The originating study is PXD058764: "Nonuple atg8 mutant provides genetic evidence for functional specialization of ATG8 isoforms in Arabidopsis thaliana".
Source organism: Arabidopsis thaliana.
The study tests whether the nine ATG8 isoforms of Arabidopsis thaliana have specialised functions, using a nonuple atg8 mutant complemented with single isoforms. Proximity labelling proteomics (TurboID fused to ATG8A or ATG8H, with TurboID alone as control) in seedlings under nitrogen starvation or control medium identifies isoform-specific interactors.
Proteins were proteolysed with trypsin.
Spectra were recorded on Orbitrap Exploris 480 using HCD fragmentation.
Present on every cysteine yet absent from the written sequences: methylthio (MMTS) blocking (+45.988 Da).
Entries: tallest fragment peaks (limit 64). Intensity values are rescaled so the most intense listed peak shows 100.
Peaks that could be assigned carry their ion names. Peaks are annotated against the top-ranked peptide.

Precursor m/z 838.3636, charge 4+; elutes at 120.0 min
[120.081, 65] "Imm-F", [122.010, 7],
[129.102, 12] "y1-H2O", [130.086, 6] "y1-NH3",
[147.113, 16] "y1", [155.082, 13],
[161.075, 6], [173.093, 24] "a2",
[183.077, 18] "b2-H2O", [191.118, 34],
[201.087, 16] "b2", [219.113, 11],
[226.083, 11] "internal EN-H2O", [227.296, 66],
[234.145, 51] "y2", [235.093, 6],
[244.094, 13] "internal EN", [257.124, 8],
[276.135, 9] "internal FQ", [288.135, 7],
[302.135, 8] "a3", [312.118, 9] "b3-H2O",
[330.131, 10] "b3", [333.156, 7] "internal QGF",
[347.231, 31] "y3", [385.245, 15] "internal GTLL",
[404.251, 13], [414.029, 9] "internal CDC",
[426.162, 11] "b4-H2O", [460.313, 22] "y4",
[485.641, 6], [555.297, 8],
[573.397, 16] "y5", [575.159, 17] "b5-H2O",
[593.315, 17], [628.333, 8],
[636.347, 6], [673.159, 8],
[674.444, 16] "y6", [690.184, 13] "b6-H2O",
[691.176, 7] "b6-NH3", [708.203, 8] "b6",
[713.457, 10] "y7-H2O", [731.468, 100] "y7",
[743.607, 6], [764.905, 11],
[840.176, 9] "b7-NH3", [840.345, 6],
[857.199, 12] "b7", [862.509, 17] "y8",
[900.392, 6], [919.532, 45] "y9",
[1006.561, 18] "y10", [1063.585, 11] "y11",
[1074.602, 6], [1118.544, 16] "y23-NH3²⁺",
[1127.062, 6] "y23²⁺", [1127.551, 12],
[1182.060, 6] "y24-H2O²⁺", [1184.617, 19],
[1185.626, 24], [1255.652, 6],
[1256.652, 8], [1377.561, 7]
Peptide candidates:
1) EAENCDCLQGFQVCHSLGGGTGSGMGTLLISK, good
Mods: only the fixed ones
Chemical formula: C135H220N38O47S7
Precursor error: +6.4 ppm
Explained intensity: 67%
Bond coverage: 16 of 31
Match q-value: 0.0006
Precursor neutral mass: 3349.425 Da